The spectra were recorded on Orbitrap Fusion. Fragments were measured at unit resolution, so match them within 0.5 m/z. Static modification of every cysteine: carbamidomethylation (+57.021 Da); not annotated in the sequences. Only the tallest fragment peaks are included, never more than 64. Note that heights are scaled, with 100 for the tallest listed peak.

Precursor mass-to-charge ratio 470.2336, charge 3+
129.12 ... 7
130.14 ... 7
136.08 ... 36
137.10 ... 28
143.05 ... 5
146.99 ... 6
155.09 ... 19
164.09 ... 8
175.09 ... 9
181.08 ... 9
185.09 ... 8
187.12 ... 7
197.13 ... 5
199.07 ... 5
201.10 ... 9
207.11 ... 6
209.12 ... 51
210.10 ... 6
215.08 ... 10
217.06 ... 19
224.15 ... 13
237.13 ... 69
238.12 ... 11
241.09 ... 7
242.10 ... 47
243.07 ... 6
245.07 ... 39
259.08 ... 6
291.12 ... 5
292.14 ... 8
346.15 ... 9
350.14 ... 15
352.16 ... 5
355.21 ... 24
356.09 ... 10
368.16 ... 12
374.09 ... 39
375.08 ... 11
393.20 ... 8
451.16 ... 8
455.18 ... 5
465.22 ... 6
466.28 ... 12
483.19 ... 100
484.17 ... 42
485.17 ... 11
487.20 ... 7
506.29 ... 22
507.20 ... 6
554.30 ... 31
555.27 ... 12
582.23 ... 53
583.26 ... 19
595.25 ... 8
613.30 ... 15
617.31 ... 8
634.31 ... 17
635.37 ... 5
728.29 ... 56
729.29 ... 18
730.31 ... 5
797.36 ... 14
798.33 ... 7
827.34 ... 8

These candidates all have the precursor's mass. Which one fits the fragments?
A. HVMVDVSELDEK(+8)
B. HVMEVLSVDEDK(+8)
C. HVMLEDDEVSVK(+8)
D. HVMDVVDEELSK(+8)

It is D, HVMDVVDEELSK(+8).

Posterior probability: 99%
Peaks accounted for: {"b4": 483.19, "b2": 237.13, "y6": 728.29, "b5": 582.23, "a2": 209.12, "y2": 242.10, "y3": 355.21, "b5 iso1": 583.26, "y1": 155.09, "y6 iso1": 729.29, "y5": 613.30, "b3-H2O": 350.14, "y2-H2O": 224.15, "y4-H2O": 466.28, "b3": 368.16, "y5-H2O": 595.25, "y7": 827.34, "b4-H2O": 465.22}